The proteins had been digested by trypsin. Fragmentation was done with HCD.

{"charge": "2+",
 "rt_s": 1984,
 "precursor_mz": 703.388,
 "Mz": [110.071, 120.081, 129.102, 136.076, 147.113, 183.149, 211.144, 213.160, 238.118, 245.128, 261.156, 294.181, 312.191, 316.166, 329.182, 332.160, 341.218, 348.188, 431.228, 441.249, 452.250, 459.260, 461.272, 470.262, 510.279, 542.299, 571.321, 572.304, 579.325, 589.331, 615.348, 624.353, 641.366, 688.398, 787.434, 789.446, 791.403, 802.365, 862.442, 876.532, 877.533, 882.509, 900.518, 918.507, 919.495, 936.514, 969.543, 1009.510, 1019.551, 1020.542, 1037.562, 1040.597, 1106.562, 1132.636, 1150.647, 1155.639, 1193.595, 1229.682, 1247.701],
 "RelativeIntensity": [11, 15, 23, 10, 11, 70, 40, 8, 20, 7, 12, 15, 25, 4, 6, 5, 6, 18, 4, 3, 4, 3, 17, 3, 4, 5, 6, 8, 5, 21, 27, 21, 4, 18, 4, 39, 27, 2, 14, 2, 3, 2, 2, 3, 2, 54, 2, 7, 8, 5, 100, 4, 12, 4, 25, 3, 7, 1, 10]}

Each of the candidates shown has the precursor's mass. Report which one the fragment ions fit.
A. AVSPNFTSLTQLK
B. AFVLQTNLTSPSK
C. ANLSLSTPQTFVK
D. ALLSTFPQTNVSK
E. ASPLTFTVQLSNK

Answer: E

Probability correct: 99%
Identified fragments: y9 1037.562; int. PL-28 183.149; y8 936.514; int. PL 211.144; y7 789.446; y11-18^2+ 615.348; int. PLT 312.191; y10 1150.647; y1-18 129.102; y11^2+ 624.353; y5 589.331; b3-18 238.118; y3 348.188; y6 688.398; y4 461.272; int. PLT-18 294.181; imm(F) 120.081; y2 261.156; y1 147.113; y11 1247.701; y5-17 572.304; y9-18 1019.551; int. TVQ 329.182; int. VQL 341.218; y5-18 571.321; y9-17 1020.542; y9-18^2+ 510.279; b5-18 452.250; y10-18 1132.636; b5 470.262; y8-18 918.507; int. PLTF 459.260; y8-17 919.495; y11-18 1229.682